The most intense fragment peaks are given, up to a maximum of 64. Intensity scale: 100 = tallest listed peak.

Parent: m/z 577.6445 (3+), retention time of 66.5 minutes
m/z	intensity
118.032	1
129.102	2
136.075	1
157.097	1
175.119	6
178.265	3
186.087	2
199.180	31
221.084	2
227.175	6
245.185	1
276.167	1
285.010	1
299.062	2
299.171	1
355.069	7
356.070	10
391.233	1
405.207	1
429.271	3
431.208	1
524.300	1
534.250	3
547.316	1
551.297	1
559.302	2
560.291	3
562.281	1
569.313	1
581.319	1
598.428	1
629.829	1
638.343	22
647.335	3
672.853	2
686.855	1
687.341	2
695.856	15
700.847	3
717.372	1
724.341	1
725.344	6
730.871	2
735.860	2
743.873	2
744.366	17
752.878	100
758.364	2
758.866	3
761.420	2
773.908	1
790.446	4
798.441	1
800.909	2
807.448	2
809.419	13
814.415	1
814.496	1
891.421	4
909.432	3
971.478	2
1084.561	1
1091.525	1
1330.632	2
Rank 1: LINDNNTRPYILER (confidence 99%)
Elemental formula: C75H123N23O24; Precursor mass error: +0.3 ppm; Explained intensity: 69%; Cleavages seen: 8 of 13; Source protein: Condensin complex subunit 3 (YCG1, Q06680); Position in protein: 230-243; Organism: Saccharomyces cerevisiae; Termini: one end was not made by the enzyme; Order taken from the database: T7-R8, P9-E13
Peak assignments:
| m/z | ion |
|---|---|
| 752.878 | y12²⁺ |
| 199.180 | a2 |
| 638.343 | y10²⁺ |
| 744.366 | y12-NH3²⁺ |
| 695.856 | y11²⁺ |
| 809.419 | y13²⁺ |
| 175.119 | y1 |
| 227.175 | b2 |
| 790.446 | y6 |
| 800.909 | y13-NH3²⁺ |
| 687.341 | y11-NH3²⁺ |
| 743.873 | y12-H2O²⁺ |
| 136.075 | imm Y |
| 629.829 | y10-NH3²⁺ |
| 524.300 | y8²⁺ |
| 581.319 | y9²⁺ |
| 686.855 | y11-H2O²⁺ |

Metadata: The sample was obtained from Saccharomyces cerevisiae. Crosslinking mass spectrometry of recombinant budding yeast proteins to map how the shugoshin Sgo1 binds the condensin subunit Ycg1. Full-length Sgo1 with the condensin holo-complex, and an Sgo1 fragment (350-590) with a Ycg1-Brn1 subcomplex, were crosslinked with BS3 or EDC and the crosslinked bands were digested and analysed. Conditions of this sample: material: recombinant Sgo1 (350-590) with Ycg1 (6-932, delta 499-555)-Brn1 (384-529); treatment: BS3 crosslinking; extract: gel band, trypsin digest. The digesting enzyme was trypsin. Which instrument? Orbitrap Fusion Lumos.